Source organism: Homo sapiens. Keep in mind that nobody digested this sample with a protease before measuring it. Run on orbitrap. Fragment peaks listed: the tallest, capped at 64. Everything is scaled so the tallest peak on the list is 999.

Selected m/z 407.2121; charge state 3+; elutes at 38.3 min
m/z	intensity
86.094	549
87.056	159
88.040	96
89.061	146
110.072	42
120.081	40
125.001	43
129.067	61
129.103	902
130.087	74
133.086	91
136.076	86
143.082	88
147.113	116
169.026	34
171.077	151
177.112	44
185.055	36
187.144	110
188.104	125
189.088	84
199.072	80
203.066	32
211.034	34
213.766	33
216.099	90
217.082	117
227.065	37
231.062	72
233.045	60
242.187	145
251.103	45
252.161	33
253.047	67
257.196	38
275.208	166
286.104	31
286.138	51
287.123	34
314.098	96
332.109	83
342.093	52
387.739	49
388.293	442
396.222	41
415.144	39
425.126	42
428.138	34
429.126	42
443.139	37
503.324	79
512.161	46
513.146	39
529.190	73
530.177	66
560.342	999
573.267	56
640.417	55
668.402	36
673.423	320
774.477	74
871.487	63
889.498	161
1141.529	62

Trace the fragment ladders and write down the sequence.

From precursor m/z 407.2121 and charge 3+, the neutral mass comes to 1218.614 Da.

Series: y; read from: C-terminus; start: water plus a proton (19.018):
y1 147.113: +128.095 = K
y2 275.208: +128.095 = K
y3 388.293: +113.085 = L/I
y4 503.324: +115.031 = D
y5 560.342: +57.018 = G
y6 673.423: +113.081 = L/I
y7 774.477: +101.054 = T
y8 889.498: +115.021 = D
Whole peptide (MH+) minus the last y ion: 330.12 = residues left unassigned

The steps fix [gap 330.12]DTLGDLKK, where a mass stands for residues that they leave open. Any L could be I.

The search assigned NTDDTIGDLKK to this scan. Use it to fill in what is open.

The gap of 330.12 is NTD, calculated 330.118.
Its calculated mass is 1218.609 Da, and the precursor gives 1218.614.

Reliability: high, 99%
Peaks accounted for: 147.113 -> y1 +K, 275.208 -> y2 +K, 388.293 -> y3 +L, 503.324 -> y4 +D, 252.161 -> y4++, 560.342 -> y5 +G, 673.423 -> y6 +I, 774.477 -> y7 +T, 387.739 -> y7++, 889.498 -> y8 +D, 216.099 -> b2 +NT, 129.103 -> y1-H2O, 130.087 -> y1-NH3, 257.196 -> y2-H2O, 871.487 -> y8-H2O, 199.072 -> b2-NH3, 314.098 -> b3-NH3, 428.138 -> b4-H2O, 429.126 -> b4-NH3, 529.190 -> b5-H2O, 530.177 -> b5-NH3, 87.056 -> a1, 188.104 -> a2, 189.088 -> int(TD-CO), 203.066 -> int(DD-CO), 217.082 -> int(TD), 231.062 -> int(DD), 242.187 -> int(LK), 286.138 -> int(IGD), 332.109 -> int(TDD), 86.094 -> imm. L/I, 88.040 -> imm. D